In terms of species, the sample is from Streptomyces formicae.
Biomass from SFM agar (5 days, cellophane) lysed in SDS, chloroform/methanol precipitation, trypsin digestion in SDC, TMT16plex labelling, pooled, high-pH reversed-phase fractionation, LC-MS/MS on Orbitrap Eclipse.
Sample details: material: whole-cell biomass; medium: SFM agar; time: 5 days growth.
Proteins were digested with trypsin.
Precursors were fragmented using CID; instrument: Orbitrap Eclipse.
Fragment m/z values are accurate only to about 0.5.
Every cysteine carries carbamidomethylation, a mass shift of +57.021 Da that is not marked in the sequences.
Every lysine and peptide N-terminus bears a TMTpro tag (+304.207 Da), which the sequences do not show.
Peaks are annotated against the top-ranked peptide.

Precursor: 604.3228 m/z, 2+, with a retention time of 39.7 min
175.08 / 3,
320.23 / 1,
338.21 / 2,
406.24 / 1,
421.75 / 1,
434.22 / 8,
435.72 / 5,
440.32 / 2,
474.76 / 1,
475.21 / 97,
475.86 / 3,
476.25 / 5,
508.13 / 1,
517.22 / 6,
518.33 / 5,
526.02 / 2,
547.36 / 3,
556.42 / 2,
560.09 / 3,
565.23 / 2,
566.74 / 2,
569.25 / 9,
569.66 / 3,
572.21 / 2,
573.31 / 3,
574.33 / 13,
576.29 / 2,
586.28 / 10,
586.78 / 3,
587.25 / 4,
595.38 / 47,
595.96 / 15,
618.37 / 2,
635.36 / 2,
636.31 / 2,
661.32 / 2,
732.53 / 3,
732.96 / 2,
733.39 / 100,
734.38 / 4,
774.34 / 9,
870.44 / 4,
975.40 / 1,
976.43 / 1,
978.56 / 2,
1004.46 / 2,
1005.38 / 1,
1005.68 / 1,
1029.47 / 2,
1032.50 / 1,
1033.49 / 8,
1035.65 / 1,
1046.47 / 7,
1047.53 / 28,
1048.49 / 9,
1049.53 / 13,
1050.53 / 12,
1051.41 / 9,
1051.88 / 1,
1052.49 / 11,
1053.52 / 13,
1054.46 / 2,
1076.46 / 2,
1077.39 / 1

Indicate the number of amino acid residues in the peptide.
Peptide length = 7 residues.

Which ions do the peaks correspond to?
733.39 b4 | 475.21 y3 | 595.38 precursor-H2O++ | 774.34 y6 | 1033.49 b6 | 434.22 b1 | 517.22 b6++ | 435.72 b5++ | 734.38 b4 isotope | 870.44 b5 | 573.31 y4-NH3 | 547.36 b2 | 175.08 y1 | 661.32 y5 | 618.37 b3 | 338.21 y2 | 572.21 y4-H2O

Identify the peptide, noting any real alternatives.
ELADHYR (secure)